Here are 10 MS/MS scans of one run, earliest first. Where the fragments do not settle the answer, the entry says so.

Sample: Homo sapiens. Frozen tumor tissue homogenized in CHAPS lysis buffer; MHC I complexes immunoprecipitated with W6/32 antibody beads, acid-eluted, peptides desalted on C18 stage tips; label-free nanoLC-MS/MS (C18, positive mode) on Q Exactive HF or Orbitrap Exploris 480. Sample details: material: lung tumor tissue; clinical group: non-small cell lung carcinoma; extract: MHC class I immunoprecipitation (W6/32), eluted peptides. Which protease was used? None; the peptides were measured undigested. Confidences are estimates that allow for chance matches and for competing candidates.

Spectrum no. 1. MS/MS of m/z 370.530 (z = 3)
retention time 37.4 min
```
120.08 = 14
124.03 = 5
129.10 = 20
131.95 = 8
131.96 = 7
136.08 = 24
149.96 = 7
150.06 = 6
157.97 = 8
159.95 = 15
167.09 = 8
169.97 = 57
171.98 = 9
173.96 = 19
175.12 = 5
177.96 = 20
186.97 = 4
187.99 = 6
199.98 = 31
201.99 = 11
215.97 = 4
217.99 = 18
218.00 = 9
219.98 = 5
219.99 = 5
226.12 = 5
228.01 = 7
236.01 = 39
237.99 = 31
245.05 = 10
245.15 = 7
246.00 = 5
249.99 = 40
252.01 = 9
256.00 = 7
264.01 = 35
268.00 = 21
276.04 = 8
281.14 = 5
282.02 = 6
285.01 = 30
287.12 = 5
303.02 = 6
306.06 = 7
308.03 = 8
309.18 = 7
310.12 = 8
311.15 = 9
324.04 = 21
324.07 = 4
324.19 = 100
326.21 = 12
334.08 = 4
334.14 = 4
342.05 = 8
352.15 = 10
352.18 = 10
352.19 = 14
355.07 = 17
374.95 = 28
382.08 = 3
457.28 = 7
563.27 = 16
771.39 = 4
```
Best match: LPQKQEVHM (prob. 0.60)
Fragment annotation:
y1: 150.06
y2: 287.12
y6: 771.39

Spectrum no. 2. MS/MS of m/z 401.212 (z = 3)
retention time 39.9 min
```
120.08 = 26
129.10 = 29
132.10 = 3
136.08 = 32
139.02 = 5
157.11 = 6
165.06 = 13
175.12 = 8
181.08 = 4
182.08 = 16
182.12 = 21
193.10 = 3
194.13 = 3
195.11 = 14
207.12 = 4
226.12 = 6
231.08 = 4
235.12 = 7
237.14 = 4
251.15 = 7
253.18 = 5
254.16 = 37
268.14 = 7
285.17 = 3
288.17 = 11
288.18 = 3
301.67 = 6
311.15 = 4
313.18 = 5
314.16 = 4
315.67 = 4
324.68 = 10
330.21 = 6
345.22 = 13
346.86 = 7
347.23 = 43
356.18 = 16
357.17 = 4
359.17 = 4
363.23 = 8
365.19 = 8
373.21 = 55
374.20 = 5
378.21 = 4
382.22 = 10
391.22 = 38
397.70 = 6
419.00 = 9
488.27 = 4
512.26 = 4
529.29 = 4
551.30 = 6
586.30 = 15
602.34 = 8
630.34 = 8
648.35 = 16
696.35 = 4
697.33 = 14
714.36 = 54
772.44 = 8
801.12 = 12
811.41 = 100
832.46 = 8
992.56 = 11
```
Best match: RPHPQRFTY (prob. 0.99)
Modifications: none; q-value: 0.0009; Protein's organism: Homo sapiens
Fragment annotation:
immonium F: 120.08
immonium Y: 136.08
y1: 182.08
PH-CO internal: 207.12
PQ internal: 226.12
PH internal: 235.12
b2-NH3: 237.14
b2: 254.16
QR internal: 285.17
a3: 363.23
b3-H2O: 373.21
b3-NH3: 374.20
b6-NH3++: 378.21
PQR internal: 382.22
b3: 391.22
y6-NH3++: 397.70
b4: 488.27
PQRF internal: 529.29
y4: 586.30
PQRFT internal: 630.34
y5-H2O: 696.35
y5-NH3: 697.33
y5: 714.36
b6: 772.44
y6: 811.41

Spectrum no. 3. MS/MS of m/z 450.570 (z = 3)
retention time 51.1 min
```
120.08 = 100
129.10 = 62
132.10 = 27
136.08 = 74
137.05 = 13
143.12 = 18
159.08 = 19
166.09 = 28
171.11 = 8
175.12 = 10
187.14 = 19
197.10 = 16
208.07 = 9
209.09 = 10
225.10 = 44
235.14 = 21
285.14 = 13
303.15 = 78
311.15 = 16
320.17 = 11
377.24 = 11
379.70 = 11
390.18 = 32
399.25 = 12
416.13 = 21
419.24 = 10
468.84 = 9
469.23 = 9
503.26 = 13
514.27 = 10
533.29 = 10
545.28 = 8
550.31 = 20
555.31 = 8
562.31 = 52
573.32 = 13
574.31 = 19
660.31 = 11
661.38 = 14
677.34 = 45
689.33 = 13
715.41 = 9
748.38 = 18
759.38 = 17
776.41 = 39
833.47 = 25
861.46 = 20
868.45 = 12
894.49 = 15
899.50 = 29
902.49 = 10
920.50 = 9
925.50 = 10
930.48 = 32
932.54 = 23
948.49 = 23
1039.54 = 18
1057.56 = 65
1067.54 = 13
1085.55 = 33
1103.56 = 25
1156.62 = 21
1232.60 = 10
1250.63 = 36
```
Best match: VYRNKDALSHF (prob. 0.98)
Modifications: none; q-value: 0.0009; Protein's organism: Homo sapiens
Fragment annotation:
immonium F: 120.08
immonium Y: 136.08
y1: 166.09
a2: 235.14
y2-H2O: 285.14
y2: 303.15
b6-H2O++: 379.70
y3: 390.18
RNK internal: 399.25
b3: 419.24
y4: 503.26
RNKD internal: 514.27
b4: 533.29
YRNK internal: 562.31
b5: 661.38
y6: 689.33
b6-NH3: 759.38
b6: 776.41
y10: 1250.63

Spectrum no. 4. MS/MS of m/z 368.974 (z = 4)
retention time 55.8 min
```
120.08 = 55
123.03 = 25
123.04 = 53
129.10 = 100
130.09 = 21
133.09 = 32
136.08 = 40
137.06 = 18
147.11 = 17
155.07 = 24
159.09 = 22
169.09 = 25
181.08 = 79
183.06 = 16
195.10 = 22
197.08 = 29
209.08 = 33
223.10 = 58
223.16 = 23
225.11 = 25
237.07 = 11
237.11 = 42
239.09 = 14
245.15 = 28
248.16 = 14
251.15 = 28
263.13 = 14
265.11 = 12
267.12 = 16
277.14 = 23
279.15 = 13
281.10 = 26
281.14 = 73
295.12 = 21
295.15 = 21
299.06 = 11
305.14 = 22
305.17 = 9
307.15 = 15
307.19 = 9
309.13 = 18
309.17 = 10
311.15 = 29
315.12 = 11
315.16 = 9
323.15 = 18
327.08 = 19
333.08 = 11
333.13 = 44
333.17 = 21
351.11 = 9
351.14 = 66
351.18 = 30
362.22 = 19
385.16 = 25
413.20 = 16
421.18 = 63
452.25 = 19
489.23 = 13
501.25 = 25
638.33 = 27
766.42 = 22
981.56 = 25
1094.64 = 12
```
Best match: KIHISKKWGFTK (prob. 0.90)
Modifications: none; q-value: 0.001
Fragment annotation:
immonium F: 120.08
y1-H2O: 129.10
y1-NH3: 130.09
y1: 147.11
immonium W: 159.09
y2: 248.16
b3-NH3: 362.22
y4: 452.25
y5: 638.33
y6: 766.42
y8: 981.56
y9: 1094.64

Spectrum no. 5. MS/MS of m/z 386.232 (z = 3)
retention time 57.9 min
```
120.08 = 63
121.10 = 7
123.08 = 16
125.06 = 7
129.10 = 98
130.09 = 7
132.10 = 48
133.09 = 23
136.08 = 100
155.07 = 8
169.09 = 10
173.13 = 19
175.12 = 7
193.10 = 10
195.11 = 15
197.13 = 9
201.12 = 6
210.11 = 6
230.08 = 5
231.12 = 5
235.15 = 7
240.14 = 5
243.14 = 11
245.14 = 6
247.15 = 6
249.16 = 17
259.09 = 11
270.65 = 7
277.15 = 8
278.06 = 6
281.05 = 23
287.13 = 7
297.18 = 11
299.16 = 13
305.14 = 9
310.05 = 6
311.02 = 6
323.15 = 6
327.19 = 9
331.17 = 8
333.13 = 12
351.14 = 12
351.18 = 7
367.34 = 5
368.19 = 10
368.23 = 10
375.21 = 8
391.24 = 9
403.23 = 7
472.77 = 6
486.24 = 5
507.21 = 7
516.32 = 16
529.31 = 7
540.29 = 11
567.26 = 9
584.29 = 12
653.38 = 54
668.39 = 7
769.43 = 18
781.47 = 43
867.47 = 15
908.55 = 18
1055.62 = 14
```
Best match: VYIKHLRDI (prob. 0.99)
Modifications: none; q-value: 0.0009; Protein's organism: Homo sapiens
Fragment annotation:
y1: 132.10
immonium Y: 136.08
a2: 235.15
y5++: 327.19
y6++: 391.24
y3: 403.23
y4: 516.32
y8++: 529.31
y5: 653.38
y6: 781.47

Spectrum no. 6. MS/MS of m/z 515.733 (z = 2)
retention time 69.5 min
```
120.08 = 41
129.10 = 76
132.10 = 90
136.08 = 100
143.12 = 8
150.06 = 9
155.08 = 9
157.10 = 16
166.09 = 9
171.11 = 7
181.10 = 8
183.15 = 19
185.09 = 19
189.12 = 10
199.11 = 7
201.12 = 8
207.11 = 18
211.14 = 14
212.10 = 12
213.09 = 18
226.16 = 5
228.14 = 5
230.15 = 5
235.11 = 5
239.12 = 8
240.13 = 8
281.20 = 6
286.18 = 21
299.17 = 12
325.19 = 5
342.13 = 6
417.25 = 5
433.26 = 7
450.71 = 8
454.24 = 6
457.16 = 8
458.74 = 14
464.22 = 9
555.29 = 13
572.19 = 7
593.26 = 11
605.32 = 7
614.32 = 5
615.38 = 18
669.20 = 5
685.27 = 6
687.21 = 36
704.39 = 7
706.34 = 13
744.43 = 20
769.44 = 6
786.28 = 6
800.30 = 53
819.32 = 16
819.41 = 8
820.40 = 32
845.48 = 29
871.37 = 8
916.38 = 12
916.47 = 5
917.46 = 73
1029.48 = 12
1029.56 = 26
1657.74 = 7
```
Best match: IPDEDDDVL (prob. 0.98)
Modifications: none; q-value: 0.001; Protein's organism: Homo sapiens
Fragment annotation:
y1: 132.10
a2: 183.15
b2: 211.14
b6: 685.27
b7: 800.30

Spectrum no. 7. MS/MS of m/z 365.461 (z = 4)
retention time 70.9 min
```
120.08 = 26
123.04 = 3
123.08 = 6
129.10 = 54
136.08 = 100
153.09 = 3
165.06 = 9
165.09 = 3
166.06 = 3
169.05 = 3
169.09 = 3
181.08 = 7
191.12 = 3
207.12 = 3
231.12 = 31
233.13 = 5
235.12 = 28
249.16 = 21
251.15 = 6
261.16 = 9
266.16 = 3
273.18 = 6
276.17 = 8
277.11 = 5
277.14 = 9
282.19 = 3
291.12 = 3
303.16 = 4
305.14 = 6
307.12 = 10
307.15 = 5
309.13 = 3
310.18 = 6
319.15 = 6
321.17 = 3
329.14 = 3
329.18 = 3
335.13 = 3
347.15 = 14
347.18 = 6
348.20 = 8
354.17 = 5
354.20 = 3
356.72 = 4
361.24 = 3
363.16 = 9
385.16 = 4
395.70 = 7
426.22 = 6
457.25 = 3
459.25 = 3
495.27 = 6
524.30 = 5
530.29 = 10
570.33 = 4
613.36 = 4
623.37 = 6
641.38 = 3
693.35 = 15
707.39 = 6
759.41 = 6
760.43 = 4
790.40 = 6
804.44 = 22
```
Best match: IYIKHPHLFKY (prob. 0.99)
Modifications: none; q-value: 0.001; Protein's organism: Homo sapiens
Fragment annotation:
immonium F: 120.08
immonium Y: 136.08
a2: 249.16
y2: 310.18
PHL internal: 348.20
y5++: 354.20
y3: 457.25
PHLF internal: 495.27
y4: 570.33
PHLFK internal: 623.37
y5: 707.39
y6: 804.44

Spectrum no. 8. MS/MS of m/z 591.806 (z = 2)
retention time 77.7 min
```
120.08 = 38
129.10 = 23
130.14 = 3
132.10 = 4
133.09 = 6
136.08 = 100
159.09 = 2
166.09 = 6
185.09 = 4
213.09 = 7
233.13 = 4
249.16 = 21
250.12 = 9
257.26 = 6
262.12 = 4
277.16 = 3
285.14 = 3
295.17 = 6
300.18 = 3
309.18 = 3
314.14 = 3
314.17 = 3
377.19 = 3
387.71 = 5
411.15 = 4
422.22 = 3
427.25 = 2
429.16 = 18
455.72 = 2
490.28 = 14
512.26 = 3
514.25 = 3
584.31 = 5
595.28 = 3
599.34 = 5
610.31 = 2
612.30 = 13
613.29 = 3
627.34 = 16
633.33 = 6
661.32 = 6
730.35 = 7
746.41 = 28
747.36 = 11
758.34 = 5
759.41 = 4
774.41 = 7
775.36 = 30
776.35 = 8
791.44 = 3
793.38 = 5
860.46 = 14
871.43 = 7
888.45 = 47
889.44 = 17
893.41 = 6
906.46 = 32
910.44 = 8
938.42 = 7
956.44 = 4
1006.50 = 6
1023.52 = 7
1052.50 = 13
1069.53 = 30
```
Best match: LYGRHFNYL (prob. 0.99)
Modifications: none; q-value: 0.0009; Protein's organism: Homo sapiens
Fragment annotation:
immonium F: 120.08
y1: 132.10
immonium Y: 136.08
a2: 249.16
FN internal: 262.12
b2: 277.16
HF internal: 285.14
y2: 295.17
b5++: 314.17
YGR internal: 377.19
b6++: 387.71
b4: 490.28
YGRH internal: 514.25
a5: 599.34
b5-NH3: 610.31
b5: 627.34
a6: 746.41
b6: 774.41
a7: 860.46
b7-NH3: 871.43
b7: 888.45
y7-NH3: 889.44
y7: 906.46
y8-NH3: 1052.50
y8: 1069.53

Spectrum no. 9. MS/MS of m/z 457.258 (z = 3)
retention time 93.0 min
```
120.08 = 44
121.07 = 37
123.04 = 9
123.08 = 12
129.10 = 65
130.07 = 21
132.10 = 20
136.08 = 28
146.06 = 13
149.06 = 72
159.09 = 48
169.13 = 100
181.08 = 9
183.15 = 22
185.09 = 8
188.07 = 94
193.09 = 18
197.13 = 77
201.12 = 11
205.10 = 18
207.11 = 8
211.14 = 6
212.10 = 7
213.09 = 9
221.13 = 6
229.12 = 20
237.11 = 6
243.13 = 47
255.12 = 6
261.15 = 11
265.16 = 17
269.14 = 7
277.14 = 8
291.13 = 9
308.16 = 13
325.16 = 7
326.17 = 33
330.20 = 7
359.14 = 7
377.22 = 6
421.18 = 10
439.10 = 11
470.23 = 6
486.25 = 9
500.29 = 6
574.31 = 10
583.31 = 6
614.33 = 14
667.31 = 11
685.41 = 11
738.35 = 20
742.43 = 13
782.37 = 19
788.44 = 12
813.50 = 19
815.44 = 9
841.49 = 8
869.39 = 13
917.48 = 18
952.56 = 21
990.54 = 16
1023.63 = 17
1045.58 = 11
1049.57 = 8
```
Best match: NPLKETLRNVW (prob. 0.90)
Modifications: none; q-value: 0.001; Protein's organism: Homo sapiens
Fragment annotation:
immonium W: 159.09
y1: 205.10
b2: 212.10
b3-NH3: 308.16
y4: 574.31
y6: 788.44
y7: 917.48
b8: 952.56
y8: 1045.58
b9-NH3: 1049.57

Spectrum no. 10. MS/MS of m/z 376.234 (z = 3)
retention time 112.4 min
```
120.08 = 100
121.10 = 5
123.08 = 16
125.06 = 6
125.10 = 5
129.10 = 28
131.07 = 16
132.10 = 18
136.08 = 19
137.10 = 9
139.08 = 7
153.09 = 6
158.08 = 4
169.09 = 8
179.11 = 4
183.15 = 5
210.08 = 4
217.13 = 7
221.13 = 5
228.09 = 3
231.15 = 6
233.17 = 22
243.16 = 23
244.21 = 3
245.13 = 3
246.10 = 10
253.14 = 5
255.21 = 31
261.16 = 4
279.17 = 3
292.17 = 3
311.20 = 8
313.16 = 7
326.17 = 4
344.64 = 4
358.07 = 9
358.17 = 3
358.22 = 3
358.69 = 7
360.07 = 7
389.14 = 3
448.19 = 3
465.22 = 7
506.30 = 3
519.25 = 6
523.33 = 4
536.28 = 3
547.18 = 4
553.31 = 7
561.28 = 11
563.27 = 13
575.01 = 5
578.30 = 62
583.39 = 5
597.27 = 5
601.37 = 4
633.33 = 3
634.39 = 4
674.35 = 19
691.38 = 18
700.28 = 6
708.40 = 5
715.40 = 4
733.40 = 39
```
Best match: KYTLKLTFI (prob. 0.99)
Modifications: none; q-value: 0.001; Protein's organism: Homo sapiens
Fragment annotation:
immonium F: 120.08
y1: 132.10
immonium Y: 136.08
y2-H2O: 261.16
y2: 279.17
b2: 292.17
b4: 506.30
b5: 634.39